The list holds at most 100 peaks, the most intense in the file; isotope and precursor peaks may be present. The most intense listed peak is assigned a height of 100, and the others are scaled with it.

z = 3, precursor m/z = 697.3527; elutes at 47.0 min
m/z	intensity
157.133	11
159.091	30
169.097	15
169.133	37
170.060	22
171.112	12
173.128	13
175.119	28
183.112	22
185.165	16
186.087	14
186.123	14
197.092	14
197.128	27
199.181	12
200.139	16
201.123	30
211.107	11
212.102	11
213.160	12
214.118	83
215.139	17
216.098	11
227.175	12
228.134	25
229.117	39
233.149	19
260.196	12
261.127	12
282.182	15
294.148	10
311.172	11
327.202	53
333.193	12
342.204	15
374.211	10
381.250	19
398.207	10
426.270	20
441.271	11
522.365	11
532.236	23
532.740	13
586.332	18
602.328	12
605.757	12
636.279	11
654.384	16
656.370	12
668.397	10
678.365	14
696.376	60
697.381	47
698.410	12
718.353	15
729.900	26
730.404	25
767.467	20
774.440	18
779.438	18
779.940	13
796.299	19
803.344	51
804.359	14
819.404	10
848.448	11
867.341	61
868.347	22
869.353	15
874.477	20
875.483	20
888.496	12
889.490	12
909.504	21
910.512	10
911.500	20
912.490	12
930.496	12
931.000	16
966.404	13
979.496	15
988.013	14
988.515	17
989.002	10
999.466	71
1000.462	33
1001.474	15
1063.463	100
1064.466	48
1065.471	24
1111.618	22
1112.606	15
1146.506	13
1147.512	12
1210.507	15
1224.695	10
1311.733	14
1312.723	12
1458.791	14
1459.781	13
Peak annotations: y1 +R (175.119); y5 (636.279); y6 +C(cam) (796.299); y7 +A (867.341); y8 +V (966.404); y9 +P (1063.463); y9(2+) (532.236); y10 +M(ox) (1210.507); y10(2+) (605.757); b2 +VN (214.118); b3 +L (327.202); b4 +V (426.270); b6 +VE (654.384); b7 +L (767.467); y7-64 (803.344); y9-64 (999.466); y10-64 (1146.506); b2-17 (197.092); a2 (186.123); VEL internal (342.204); LIM(ox) internal (374.211); LVVE internal (441.271); y9(2+)+i (532.740); y7+i (868.347); y7+2i (869.353); y9-64+i (1000.462); y9-64+2i (1001.474); y9+i (1064.466); y9+2i (1065.471); y10-64+i (1147.512)
Candidate: VNLVVELIM(ox)PVAC(cam)EQGM(ox)R
Assignment confidence: near certain, 99%
Molecular formula: C88H152N24O28S3
Share of listed intensity explained: 42%
Backbone bonds with an ion: 12 of 17
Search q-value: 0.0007

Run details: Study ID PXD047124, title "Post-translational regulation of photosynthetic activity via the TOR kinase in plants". Sample source (organism): Nicotiana benthamiana. Conditions of this sample: material: leaf; treatment: biotin labelling; time: 2 h; extract: streptavidin enrichment of biotinylated proteins. Proteolysis was carried out with trypsin. Spectra from Q Exactive, fragmentation method HCD.